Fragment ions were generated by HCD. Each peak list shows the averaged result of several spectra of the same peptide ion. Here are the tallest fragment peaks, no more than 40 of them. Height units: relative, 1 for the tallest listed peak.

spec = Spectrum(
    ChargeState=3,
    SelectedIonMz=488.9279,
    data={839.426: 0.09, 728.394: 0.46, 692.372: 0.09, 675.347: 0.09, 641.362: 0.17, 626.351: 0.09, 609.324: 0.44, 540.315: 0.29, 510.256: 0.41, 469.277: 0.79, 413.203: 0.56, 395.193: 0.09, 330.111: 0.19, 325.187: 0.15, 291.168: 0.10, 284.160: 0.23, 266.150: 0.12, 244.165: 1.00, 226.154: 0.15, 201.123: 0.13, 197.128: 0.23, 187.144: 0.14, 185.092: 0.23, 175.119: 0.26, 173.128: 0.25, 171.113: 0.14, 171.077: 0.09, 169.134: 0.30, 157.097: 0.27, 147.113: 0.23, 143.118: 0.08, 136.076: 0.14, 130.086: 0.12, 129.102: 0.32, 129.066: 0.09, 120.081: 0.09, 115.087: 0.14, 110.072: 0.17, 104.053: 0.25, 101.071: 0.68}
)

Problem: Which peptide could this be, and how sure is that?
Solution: SPVEPVQSTAPQPK [firm]

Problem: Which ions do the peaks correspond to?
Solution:
ion	m/z
imm. Q	101.071
y1-H2O	129.102
y1-NH3	130.086
y1	147.113
a2	157.097
int PV-CO	169.134
b2	185.092
int PV	197.128
y2-H2O	226.154
y2	244.165
b3-H2O	266.150
b3	284.160
int PVQ	325.187
b4-H2O	395.193
b4	413.203
y4	469.277
b5	510.256
y5	540.315
b6	609.324
y6	641.362
y7	728.394
y8-NH3	839.426

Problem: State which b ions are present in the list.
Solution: b2, b3, b4, b5 and b6.